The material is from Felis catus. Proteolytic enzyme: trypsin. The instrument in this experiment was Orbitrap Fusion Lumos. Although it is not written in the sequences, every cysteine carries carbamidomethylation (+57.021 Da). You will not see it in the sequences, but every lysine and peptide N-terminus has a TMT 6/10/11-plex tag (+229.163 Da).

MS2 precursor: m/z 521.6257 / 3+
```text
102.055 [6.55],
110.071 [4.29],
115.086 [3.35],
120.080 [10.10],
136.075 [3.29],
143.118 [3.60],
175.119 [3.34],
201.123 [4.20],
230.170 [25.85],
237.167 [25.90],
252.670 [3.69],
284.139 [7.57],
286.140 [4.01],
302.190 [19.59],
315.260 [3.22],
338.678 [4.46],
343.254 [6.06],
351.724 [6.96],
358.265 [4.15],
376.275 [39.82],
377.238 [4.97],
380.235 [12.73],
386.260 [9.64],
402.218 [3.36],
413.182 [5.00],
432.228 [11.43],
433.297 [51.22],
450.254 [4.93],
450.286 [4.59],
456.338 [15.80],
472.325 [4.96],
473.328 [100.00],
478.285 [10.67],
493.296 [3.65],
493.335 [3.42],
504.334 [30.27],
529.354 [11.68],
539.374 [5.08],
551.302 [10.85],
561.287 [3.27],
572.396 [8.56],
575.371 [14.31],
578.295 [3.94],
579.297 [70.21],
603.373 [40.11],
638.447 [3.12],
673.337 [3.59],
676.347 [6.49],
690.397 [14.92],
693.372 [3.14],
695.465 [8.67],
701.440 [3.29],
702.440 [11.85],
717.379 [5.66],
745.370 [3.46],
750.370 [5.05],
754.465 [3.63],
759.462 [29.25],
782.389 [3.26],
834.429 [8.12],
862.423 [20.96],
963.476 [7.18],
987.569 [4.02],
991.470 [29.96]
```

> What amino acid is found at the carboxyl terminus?
The residue is lysine (K).

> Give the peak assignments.
y1 +K = 376.275, y2 +P = 473.328, y2(2+) = 237.167, y3 +V = 572.396, y4 +E = 701.440, b2 +DS = 432.228, b3 +F = 579.297, b4 +P = 676.347, b5 +W = 862.423, b6 +E = 991.470, y1-18 = 358.265, b3-18 = 561.287, a3 = 551.302, a5 = 834.429, a6 = 963.476, int PW = 284.139, int PWE = 413.182, E immonium = 102.055, F immonium = 120.080, tag ion = 230.170

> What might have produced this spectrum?
DSFPWEVPK
Probability: 99%

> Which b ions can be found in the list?
b2, b3, b4, b5 and b6.

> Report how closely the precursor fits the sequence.
The expected m/z is 521.6255, making the error +0.4 ppm.

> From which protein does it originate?
S-adenosylmethionine synthase (MAT2A, A0ABI7W138), residues 383 to 391.

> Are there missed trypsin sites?
Count: 0.